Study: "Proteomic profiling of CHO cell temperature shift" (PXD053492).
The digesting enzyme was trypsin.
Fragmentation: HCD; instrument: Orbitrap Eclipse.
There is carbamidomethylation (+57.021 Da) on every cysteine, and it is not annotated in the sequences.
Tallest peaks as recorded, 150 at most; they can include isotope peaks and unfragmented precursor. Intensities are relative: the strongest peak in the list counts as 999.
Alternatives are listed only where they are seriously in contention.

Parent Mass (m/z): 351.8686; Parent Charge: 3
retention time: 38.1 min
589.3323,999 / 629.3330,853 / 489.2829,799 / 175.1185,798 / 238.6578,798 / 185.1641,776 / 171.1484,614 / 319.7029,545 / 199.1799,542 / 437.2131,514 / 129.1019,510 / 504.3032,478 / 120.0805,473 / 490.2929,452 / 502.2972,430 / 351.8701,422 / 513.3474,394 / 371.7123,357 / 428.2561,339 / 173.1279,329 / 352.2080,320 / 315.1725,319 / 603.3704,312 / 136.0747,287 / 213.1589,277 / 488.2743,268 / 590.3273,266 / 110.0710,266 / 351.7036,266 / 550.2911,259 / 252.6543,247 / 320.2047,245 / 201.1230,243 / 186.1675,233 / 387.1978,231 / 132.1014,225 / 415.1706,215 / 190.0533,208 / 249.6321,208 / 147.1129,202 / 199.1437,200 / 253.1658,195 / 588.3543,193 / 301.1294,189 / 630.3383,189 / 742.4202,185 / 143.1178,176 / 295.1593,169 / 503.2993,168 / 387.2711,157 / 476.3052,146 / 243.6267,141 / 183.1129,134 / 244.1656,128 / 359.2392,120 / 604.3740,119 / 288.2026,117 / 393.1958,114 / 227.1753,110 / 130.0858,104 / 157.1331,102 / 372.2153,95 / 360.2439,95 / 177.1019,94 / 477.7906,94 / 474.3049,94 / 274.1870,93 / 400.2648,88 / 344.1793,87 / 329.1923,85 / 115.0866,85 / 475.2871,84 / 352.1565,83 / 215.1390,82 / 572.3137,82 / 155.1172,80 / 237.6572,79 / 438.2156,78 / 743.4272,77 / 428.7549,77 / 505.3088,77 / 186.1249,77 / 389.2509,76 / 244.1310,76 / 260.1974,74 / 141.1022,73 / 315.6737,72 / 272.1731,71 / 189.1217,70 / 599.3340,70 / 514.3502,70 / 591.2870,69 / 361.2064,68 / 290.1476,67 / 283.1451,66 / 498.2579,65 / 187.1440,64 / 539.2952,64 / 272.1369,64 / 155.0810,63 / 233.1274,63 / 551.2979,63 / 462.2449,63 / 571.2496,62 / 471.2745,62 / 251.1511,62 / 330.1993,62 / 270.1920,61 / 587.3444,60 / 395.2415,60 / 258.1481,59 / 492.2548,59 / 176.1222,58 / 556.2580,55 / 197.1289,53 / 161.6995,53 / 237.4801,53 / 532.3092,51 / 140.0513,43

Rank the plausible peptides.
LRPHLFDR [almost certain]

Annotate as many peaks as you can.
Imm-H (110.0710) | Imm-F (120.0805) | y1+ (175.1185) | y1+ M+1 (176.1222) | b4++ (252.6543) | b2-NH3+ (253.1658) | b2+ (270.1920) | y2-H2O+ (272.1369) | y2+ (290.1476) | y5++ (344.1793) | precursor+++ (351.8701) | precursor+++ M+1 (352.2080) | y3+ (437.2131) | y3+ M+1 (438.2156) | y7-NH3++ (462.2449) | a4+ (476.3052) | b4+ (504.3032) | b4+ M+1 (505.3088) | y4+ (550.2911) | y4+ M+1 (551.2979)

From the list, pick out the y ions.
y1, y2, y3, y4 and y5.

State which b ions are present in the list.
b2 and b4.

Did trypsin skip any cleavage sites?
Missed sites: 0.